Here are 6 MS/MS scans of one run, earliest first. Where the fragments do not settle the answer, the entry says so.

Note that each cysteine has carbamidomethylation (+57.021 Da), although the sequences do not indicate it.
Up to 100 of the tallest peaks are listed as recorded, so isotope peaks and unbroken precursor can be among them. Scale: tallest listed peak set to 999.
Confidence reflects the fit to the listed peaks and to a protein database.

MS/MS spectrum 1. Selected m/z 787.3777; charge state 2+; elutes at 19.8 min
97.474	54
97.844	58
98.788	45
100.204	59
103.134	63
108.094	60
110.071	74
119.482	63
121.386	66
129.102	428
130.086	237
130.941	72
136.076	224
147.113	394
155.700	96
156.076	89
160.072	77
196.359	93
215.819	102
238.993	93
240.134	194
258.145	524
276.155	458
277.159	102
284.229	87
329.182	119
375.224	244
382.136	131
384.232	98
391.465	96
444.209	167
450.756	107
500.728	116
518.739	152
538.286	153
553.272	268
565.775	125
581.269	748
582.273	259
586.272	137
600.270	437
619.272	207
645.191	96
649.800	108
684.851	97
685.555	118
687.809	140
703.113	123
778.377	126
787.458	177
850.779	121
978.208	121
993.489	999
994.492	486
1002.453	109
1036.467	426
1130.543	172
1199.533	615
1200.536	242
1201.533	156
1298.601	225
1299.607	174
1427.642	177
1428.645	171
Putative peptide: AKEDHPEASAYVEK
Conf.: firm
Chemical formula: C68H104N18O25
Explained intensity: 77%
Backbone bonds with an ion: 8 of 13
Fragment matches: 993.49 [y9], 581.27 [b5], 1199.53 [b11], 258.15 [y2-18], 994.49 [y9 isotope], 276.16 [y2], 600.27 [b11^2], 129.10 [y1-18], 1036.47 [b10], 147.11 [y1], 553.27 [a5], 582.27 [b5 isotope], 375.22 [y3], 1200.54 [b11 isotope], 130.09 [y1-17], 1298.60 [b12], 136.08 [immonium Y], 619.27 [PEASAY internal], 1427.64 [b13], 1299.61 [b12 isotope], 1130.54 [y10], 1428.65 [b13 isotope], 444.21 [b4], 1201.53 [b11 2nd isotope], 538.29 [y4], 518.74 [b10^2], 687.81 [y12^2], 382.14 [EDH internal], 778.38 [parent-18^2], 565.78 [y10^2], 329.18 [b3], 649.80 [b12^2], 277.16 [y2 isotope], 110.07 [immonium H]

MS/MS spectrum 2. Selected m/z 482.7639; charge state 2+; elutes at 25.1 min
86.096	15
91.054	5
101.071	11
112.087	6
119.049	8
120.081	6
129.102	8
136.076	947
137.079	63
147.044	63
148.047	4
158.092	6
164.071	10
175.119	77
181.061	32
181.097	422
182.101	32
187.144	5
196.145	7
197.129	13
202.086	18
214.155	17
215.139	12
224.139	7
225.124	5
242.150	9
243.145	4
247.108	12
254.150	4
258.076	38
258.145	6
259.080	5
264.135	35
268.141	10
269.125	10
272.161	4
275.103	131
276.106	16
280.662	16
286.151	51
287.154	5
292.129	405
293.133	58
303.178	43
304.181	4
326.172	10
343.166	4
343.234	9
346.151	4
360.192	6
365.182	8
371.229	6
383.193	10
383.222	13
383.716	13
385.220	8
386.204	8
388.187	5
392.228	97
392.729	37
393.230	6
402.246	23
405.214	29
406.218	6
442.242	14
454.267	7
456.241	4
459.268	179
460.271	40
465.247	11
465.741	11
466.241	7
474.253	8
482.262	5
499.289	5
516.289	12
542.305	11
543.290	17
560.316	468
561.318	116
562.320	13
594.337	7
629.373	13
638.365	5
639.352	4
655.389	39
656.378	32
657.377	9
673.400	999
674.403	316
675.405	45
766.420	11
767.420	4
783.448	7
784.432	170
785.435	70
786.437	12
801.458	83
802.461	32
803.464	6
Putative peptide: YQLTGVQR
Conf.: firm
Chemical formula: C42H69N13O13
Explained intensity: 85%
Backbone bonds with an ion: 7 of 7
Fragment matches: 673.40 [y6], 136.08 [immonium Y], 560.32 [y5], 292.13 [b2], 674.40 [y6 isotope], 459.27 [y4], 784.43 [y7-17], 275.10 [b2-17], 561.32 [y5 isotope], 392.23 [y7-18^2], 801.46 [y7], 175.12 [y1], 785.44 [y7-17 isotope], 137.08 [immonium Y isotope], 293.13 [b2 isotope], 286.15 [y2-17], 675.41 [y6 2nd isotope], 303.18 [y2], 460.27 [y4 isotope], 655.39 [y6-18], 392.73 [y7-18^2 isotope], 264.14 [a2], 802.46 [y7 isotope], 656.38 [y6-17], 405.21 [b3], 402.25 [y3], 543.29 [y5-17], 214.16 [QL-28 internal], 276.11 [b2-17 isotope], 280.66 [y5^2], 86.10 [immonium L/I], 442.24 [y4-17], 197.13 [LT-18 internal], 562.32 [y5 2nd isotope], 215.14 [LT internal], 786.44 [y7-17 2nd isotope], 542.31 [y5-18], 101.07 [immonium Q], 242.15 [QL internal], 657.38 [y6-17 isotope], 474.25 [parent-17^2], 385.22 [y3-17], 386.20 [TGVQ internal], 783.45 [y7-18], 258.15 [TGV internal], 158.09 [y1-17], 112.09 [immonium R-17], 371.23 [LTGV internal], 803.46 [y7 2nd isotope], 406.22 [b3 isotope], 393.23 [y7-18^2 2nd isotope], 287.15 [y2-17 isotope], 187.14 [LT-28 internal], 388.19 [b3-17], 254.15 [LTG-18 internal], 272.16 [LTG internal], 304.18 [y2 isotope]

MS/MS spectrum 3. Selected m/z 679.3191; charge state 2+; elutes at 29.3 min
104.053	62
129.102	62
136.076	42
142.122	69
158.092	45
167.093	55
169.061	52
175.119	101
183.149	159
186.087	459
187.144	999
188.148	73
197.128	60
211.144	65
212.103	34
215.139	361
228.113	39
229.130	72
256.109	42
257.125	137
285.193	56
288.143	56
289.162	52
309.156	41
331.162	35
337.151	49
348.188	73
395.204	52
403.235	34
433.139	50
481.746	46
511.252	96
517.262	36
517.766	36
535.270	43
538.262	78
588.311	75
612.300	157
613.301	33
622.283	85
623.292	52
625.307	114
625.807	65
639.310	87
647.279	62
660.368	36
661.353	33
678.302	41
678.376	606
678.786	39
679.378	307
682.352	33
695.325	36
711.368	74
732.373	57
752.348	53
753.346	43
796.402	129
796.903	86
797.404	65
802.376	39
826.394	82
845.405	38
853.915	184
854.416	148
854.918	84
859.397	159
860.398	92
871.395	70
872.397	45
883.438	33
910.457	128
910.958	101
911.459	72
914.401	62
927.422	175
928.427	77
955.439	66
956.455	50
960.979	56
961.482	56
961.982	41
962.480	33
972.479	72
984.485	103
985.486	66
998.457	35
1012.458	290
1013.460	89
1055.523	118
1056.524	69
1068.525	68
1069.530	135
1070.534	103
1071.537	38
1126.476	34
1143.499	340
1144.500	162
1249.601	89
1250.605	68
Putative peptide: TIMGEDVTYNSK
Conf.: fair
Fragment matches: 187.14 [a2], 215.14 [b2], 1143.50 [y10], 1012.46 [y9], 1144.50 [y10 isotope], 612.30 [y5], 511.25 [y4], 1013.46 [y9 isotope], 826.39 [y7], 711.37 [y6], 348.19 [y3], 188.15 [a2 isotope], 955.44 [y8], 129.10 [y1-18], 104.05 [immonium M], 197.13 [b2-18], 433.14 [MGED internal], 136.08 [immonium Y], 331.16 [y3-17], 1126.48 [y10-17], 613.30 [y5 isotope]

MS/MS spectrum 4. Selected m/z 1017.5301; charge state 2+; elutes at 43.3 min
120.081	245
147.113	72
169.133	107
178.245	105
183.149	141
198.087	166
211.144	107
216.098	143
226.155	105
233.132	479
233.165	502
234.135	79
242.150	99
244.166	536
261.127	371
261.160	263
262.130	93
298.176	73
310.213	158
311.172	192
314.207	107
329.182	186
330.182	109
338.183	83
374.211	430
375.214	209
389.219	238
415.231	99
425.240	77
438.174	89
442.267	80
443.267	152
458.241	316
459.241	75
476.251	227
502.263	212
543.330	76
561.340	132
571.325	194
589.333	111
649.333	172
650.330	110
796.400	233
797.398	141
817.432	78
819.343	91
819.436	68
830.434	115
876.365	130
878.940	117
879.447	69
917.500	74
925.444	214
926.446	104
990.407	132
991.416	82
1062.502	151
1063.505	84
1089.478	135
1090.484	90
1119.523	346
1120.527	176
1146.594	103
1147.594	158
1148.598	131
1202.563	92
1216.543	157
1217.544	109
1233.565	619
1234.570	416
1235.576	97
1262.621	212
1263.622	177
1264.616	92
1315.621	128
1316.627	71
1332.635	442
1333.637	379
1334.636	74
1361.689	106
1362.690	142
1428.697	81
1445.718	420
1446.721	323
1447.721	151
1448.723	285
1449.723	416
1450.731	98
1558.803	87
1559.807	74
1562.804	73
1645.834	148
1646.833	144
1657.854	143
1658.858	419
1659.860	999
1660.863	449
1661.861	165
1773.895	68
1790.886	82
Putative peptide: FIQSLLVNGHEFFSGNPK
Conf.: firm
Chemical formula: C95H140N24O26
Explained intensity: 54%
Backbone bonds with an ion: 15 of 17
Fragment matches: 1233.57 [y11], 244.17 [y2], 233.17 [a2], 1332.64 [y12], 1445.72 [y13], 1234.57 [y11 isotope], 1333.64 [y12 isotope], 1119.52 [y10], 1446.72 [y13 isotope], 458.24 [b4-18], 261.16 [b2], 120.08 [immonium F], 389.22 [b3], 796.40 [y7], 476.25 [b4], 925.44 [y8], 502.26 [y5], 571.33 [b5-18], 311.17 [IQS-18 internal], 329.18 [IQS internal], 1120.53 [y10 isotope], 649.33 [y6], 198.09 [QS-18 internal], 1216.54 [y11-17], 1062.50 [y9], 1645.83 [y15], 1646.83 [y15 isotope], 216.10 [QS internal], 797.40 [y7 isotope], 561.34 [a5], 878.94 [y16-17^2], 589.33 [b5], 650.33 [y6 isotope], 1217.54 [y11-17 isotope], 314.21 [SLL internal], 226.16 [y2-18], 926.45 [y8 isotope], 242.15 [IQ internal], 415.23 [y4], 1235.58 [y11 2nd isotope], 438.17 [NGHE internal], 1558.80 [y14], 1063.51 [y9 isotope], 1790.89 [b16], 1428.70 [y13-17], 442.27 [IQSL internal], 459.24 [b4-18 isotope], 1559.81 [y14 isotope], 1334.64 [y12 2nd isotope], 147.11 [y1], 879.45 [y16-17^2 isotope], 1773.90 [y16]
Likely interfering peptide: M[Oxidation]ILPISVDETVTQHIYR (2+), giving 261.13 [b2], 338.18 [y2], 374.21 [b3], 817.43 [y6], 1146.59 [y9], 1447.72 [y12], 1657.85 [y14]

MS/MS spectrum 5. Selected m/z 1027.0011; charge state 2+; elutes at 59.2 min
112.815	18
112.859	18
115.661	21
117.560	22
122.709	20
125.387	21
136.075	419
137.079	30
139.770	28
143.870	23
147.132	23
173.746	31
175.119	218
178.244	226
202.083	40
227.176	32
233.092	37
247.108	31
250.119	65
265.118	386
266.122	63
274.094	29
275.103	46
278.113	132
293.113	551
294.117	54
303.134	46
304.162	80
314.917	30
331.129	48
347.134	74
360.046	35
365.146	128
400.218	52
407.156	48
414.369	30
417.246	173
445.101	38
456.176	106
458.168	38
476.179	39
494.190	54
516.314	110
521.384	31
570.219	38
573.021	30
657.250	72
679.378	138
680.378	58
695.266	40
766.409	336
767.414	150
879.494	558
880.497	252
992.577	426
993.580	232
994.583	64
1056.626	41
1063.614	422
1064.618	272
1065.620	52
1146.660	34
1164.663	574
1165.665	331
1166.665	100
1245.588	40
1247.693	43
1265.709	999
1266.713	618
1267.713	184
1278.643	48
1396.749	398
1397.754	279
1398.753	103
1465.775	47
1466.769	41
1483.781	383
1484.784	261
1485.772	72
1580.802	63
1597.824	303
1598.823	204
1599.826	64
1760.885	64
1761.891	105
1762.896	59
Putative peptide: YEYNSMTTAILSYVLER
Conf.: firm
Chemical formula: C92H141N21O30S
Explained intensity: 91%
Backbone bonds with an ion: 15 of 16
Fragment matches: 1265.71 [y11], 1266.71 [y11 isotope], 1164.66 [y10], 879.49 [y7], 293.11 [b2], 992.58 [y8], 1063.61 [y9], 136.08 [immonium Y], 1396.75 [y12], 265.12 [a2], 1483.78 [y13], 766.41 [y6], 1165.67 [y10 isotope], 1597.82 [y14], 1397.75 [y12 isotope], 1064.62 [y9 isotope], 1484.78 [y13 isotope], 880.50 [y7 isotope], 993.58 [y8 isotope], 175.12 [y1], 1598.82 [y14 isotope], 1267.71 [y11 2nd isotope], 417.25 [y3], 767.41 [y6 isotope], 679.38 [y5], 278.11 [YN internal], 365.15 [YNS internal], 516.31 [y4], 456.18 [b3], 1761.89 [y15 isotope], 1398.75 [y12 2nd isotope], 1166.67 [y10 2nd isotope], 304.16 [y2], 347.13 [YNS-18 internal], 657.25 [b5], 250.12 [YN-28 internal], 1599.83 [y14 2nd isotope], 1760.89 [y15], 994.58 [y8 2nd isotope], 266.12 [a2 isotope], 1580.80 [y14-17], 1762.90 [y15 2nd isotope], 680.38 [y5 isotope], 494.19 [EYNS internal], 294.12 [b2 isotope], 1065.62 [y9 2nd isotope], 400.22 [y3-17], 407.16 [EYN internal], 1465.78 [y13-18], 275.10 [b2-18], 1247.69 [y11-18], 1466.77 [y13-18 isotope], 202.08 [NS internal], 570.22 [b4], 1146.66 [y10-18], 227.18 [IL internal], 137.08 [immonium Y isotope]

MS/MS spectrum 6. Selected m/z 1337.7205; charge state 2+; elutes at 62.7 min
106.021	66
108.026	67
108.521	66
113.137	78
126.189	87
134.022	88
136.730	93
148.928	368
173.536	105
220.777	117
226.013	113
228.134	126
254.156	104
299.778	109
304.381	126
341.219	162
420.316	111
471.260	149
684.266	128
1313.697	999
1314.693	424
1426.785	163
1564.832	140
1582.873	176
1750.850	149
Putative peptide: QVIFLSADAFGVLPPVSILDSEQTK
Conf.: tentative
Fragment matches: 1313.70 [y12], 1314.69 [y12 isotope], 1582.87 [y15], 1426.79 [y13], 341.22 [b3], 471.26 [b4-17], 228.13 [b2]

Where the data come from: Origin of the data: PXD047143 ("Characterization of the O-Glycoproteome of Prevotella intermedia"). The sample under study is from Prevotella intermedia ATCC 25611 = DSM 20706. Recorded for this sample: strain: ATCC 25611. The protein sample was treated with trypsin for digestion. Which instrument? Orbitrap Fusion Lumos.